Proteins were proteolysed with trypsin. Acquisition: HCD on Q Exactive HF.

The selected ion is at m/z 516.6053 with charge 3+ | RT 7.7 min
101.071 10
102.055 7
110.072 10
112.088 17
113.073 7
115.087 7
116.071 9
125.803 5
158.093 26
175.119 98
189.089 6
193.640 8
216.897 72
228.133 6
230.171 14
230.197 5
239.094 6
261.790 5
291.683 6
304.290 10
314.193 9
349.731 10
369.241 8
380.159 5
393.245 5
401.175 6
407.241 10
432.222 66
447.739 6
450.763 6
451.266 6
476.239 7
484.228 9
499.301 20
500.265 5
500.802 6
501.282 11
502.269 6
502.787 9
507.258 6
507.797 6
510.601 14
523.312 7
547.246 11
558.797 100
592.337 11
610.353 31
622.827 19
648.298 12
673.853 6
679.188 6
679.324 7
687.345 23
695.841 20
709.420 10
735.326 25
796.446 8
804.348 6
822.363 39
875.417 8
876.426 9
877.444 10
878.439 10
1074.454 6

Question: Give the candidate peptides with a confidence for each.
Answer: [TMT6plex]-RPGSVSSTDQER
How sure: 99%

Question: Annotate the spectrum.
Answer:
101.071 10 imm. Q
102.055 7 imm. E
110.072 10 ?
112.088 17 imm. R-17
113.073 7 ?
115.087 7 ?
116.071 9 ?
125.803 5 ?
158.093 26 y1-17
175.119 98 y1
189.089 6 ST internal
193.640 8 b1^2+
216.897 72 ?
228.133 6 ?
230.171 14 intact tag
230.197 5 ?
239.094 6 ?
261.790 5 ?
291.683 6 ?
304.290 10 ?
314.193 9 b4^2+
349.731 10 ?
369.241 8 ?
380.159 5 ?
393.245 5 ?
401.175 6 ?
407.241 10 b6^2+
432.222 66 y3
447.739 6 ?
450.763 6 b7^2+
451.266 6 b7^2+ isotope
476.239 7 ?
484.228 9 ?
499.301 20 ?
500.265 5 ?
500.802 6 ?
501.282 11 b8^2+
502.269 6 ?
502.787 9 ?
507.258 6 ?
507.797 6 ?
510.601 14 precursor-18^3+
523.312 7 b3-17
547.246 11 y4
558.797 100 b9^2+
592.337 11 ?
610.353 31 b4-17
622.827 19 b10^2+
648.298 12 y5
673.853 6 ?
679.188 6 ?
679.324 7 ?
687.345 23 b11^2+
695.841 20 ?
709.420 10 b5-17
735.326 25 y6
796.446 8 b6-17
804.348 6 y7-18
822.363 39 y7
875.417 8 ?
876.426 9 ?
877.444 10 ?
878.439 10 ?
1074.454 6 ?

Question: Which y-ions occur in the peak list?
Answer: y1, y3, y4, y5, y6 and y7.